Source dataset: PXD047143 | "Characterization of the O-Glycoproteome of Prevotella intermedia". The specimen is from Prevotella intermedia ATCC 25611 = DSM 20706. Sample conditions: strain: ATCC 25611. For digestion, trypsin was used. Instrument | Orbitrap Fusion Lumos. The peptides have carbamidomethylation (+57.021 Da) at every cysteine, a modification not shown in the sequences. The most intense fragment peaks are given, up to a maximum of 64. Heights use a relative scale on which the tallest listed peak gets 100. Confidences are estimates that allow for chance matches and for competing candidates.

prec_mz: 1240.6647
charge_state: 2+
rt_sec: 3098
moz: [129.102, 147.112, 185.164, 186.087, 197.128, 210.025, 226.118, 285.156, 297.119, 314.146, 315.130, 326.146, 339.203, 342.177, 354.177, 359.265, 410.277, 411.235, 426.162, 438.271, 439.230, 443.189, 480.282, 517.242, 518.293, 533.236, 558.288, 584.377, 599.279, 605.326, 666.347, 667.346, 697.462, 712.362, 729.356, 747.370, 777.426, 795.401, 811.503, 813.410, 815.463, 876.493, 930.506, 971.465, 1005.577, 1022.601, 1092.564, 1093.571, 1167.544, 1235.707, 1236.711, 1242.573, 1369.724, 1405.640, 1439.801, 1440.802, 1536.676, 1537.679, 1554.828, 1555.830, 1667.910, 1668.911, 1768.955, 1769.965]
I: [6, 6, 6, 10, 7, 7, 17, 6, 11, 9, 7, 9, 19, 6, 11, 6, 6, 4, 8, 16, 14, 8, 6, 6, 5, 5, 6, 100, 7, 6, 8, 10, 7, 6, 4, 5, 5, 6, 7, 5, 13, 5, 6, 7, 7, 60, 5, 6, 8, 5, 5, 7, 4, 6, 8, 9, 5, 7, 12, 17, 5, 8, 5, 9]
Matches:
1) GVQGQEITLDGFNVPNNIPQLVK [99%]
Elemental formula: C110H178N30O35 | Observed mass: 2479.315 Da | Order taken from the database: G1-Q3, Q5-E6, G11-F12, N13-V14, P15-N16, P19-Q20, L21-V22
Peaks accounted for: {"y_5": 584.377, "y_9": 1022.601, "int IPQ": 339.203, "y_14 13C": 1555.830, "int PQ": 226.118, "int PQLV": 438.271, "int PNNI": 439.230, "y_14": 1554.828, "int GQE-H2O": 297.119, "int QG": 186.087, "y_13 13C": 1440.802, "y_16 13C": 1769.965, "int QGQ": 314.146, "int PNN": 326.146, "int QGQE": 443.189, "y_15 13C": 1668.911, "y_13": 1439.801, "y_9-NH3": 1005.577, "y_6": 697.462, "b_6": 599.279, "y_7": 811.503, "int VP": 197.128, "int GQE": 315.130, "b_7": 712.362, "b_3": 285.156, "y_3": 359.265, "a_2": 129.102, "b_4": 342.177, "y_1": 147.112, "b_8-H2O": 795.401, "b_8": 813.410, "y_11 13C": 1236.711, "y_16": 1768.955, "y_15": 1667.910, "y_11": 1235.707}